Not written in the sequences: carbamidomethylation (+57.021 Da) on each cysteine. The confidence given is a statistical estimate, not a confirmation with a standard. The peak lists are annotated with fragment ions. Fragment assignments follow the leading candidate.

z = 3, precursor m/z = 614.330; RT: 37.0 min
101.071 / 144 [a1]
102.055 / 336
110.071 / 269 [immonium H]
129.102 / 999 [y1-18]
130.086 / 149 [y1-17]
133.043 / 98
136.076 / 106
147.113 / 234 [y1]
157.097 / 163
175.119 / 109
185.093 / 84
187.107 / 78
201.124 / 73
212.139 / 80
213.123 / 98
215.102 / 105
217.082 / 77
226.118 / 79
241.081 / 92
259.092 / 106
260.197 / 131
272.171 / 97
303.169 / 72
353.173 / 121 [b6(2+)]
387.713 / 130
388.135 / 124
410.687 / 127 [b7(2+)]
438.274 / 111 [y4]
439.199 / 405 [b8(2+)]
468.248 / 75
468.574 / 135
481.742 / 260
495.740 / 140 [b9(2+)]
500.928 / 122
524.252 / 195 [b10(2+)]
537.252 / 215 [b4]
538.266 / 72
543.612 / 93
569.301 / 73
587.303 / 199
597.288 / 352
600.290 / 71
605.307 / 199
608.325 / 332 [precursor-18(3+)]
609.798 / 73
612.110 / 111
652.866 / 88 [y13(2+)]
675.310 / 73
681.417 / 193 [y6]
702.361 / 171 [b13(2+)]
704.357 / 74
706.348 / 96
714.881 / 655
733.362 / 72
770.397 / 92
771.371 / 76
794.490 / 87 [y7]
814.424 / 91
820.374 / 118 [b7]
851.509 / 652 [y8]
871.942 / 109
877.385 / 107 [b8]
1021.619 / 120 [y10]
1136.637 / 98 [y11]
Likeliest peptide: QDRHPADGIGISRPPPK
Probability: 0.99
Formula: C79H129N27O24
Cleavages seen: 9 of 16
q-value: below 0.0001
Measured neutral mass: 1839.968 Da
Stretches of unproven order: Q1-H4, P5-A6, S12-R13

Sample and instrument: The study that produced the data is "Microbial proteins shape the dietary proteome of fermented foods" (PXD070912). Conditions of this sample: material: tempeh; extract: SDS lysate, S-Trap tryptic peptides. Proteolysis: trypsin. The fragmentation method was HCD, and the measurements were made on Orbitrap Exploris 480.